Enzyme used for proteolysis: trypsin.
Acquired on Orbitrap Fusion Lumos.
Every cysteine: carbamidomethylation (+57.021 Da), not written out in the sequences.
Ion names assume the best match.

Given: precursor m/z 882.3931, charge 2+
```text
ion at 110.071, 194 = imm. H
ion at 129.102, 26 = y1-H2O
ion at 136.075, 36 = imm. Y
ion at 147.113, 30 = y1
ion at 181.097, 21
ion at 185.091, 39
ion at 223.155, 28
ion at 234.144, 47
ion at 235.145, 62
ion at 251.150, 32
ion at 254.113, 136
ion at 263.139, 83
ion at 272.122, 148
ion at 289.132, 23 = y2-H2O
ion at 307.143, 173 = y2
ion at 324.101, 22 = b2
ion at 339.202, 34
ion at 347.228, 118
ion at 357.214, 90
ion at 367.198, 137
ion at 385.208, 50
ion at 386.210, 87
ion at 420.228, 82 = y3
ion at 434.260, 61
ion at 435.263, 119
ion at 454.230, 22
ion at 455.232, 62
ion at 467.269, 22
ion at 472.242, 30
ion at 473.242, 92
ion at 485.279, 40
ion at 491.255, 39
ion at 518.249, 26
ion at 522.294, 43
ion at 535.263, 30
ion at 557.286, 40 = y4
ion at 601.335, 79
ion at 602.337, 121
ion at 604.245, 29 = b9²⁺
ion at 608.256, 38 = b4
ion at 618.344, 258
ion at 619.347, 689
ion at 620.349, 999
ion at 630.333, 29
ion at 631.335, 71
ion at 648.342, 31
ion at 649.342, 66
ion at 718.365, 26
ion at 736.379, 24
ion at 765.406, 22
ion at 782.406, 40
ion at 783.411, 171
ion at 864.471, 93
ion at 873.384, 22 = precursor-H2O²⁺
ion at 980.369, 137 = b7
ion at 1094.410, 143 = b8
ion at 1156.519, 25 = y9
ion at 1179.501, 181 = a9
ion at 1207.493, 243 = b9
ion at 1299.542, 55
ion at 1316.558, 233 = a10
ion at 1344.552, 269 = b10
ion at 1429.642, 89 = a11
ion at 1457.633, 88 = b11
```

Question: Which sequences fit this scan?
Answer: YCQRPCDNLHLCK
Estimated confidence: 0.99

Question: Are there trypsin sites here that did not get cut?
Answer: No site was missed.

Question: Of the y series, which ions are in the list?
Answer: y1, y2, y3, y4 and y9.

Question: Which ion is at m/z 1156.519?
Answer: The peak at m/z 1156.519 is y9: the last 9 residues (PCDNLHLCK), charge 1+.

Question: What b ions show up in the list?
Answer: b2, b4, b7, b8, b9, b10 and b11.